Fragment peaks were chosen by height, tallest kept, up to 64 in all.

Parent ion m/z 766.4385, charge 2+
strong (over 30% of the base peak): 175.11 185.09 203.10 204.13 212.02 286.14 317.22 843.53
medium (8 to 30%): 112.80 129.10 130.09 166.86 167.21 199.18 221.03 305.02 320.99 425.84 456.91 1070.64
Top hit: TTTSANLGTALAILGK
Assignment confidence: high
Modifications: none | Elemental formula: C66H118N18O23 | Calculated monoisotopic mass: 1530.8617 Da | Backbone bonds with an ion: 5 of 15 | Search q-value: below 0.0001 | Source protein: Septum site-determining protein MinD (minD, Q01464) | Residues: 17-32 | Precursor neutral mass: 1530.862 Da
What each peak is:
129.10	y1-H2O
130.09	y1-NH3
175.11	a2
185.09	b2-H2O
203.10	b2
204.13	y2
286.14	b3-H2O
317.22	y3
843.53	y9
1070.64	y11

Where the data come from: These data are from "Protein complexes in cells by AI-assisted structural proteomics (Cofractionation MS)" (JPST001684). Sample source (organism): Bacillus subtilis subsp. subtilis str. 168. Sample details: strain: 168. Proteins were cut into peptides with trypsin. The mass spectrometer was Q Exactive.